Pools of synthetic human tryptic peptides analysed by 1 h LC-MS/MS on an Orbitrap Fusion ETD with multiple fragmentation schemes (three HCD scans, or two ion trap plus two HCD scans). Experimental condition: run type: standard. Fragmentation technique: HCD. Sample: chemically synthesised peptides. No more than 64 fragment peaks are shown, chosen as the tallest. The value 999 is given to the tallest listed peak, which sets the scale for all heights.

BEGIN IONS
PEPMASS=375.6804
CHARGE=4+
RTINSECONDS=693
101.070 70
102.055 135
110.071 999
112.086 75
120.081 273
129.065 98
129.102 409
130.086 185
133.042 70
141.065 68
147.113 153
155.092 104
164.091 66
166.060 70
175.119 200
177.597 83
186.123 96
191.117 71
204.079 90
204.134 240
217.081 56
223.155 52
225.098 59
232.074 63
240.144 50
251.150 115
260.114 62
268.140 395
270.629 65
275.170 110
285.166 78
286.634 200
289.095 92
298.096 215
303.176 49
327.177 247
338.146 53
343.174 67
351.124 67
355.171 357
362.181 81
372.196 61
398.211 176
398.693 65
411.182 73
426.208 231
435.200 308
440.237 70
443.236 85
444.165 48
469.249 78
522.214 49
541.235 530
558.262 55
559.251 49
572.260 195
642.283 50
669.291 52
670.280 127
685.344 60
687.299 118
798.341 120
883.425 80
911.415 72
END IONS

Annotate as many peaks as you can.
101.070,a(1)
102.055,E immonium
110.071,H immonium
112.086,R-NH3 immonium
129.065,int. AG
129.102,y(1)-H2O
130.086,y(1)-NH3
133.042,C(cam) immonium
147.113,y(1)
177.597,b(3)-H2O(2+)
186.123,y(2)-H2O
204.079,int. C(+57.02)A-CO
204.134,y(2)
223.155,int. LH-CO
232.074,int. C(+57.02)A
251.150,int. LH
268.140,b(2)-NH3
270.629,b(5)-H2O(2+)
275.170,y(3)
285.166,b(2)
286.634,y(5)(2+)
289.095,int. C(+57.02)AG
298.096,int. HC(+57.02)
343.174,y(6)(2+)
355.171,b(3)-NH3
372.196,b(3)
398.693,y(7)-NH3(2+)
411.182,int. LHC(+57.02)
426.208,b(4)-NH3
435.200,y(4)
443.236,b(4)
541.235,b(5)-NH3
558.262,b(5)
572.260,y(5)
669.291,b(6)-H2O
670.280,b(6)-NH3
685.344,y(6)
687.299,b(6)
798.341,b(7)-NH3
911.415,b(8)-NH3

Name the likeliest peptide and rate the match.
QRSADEQLHC(+57.02)AGK
Assignment confidence: almost certain

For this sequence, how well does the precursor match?
Error in ppm: -1.5 (calculated m/z 375.6809).

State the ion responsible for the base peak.
The peak at m/z 110.071 is H immonium: the immonium ion of histidine.

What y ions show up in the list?
y1, y2, y3, y4, y5 and y6.

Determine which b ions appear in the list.
b2, b3, b4, b5 and b6.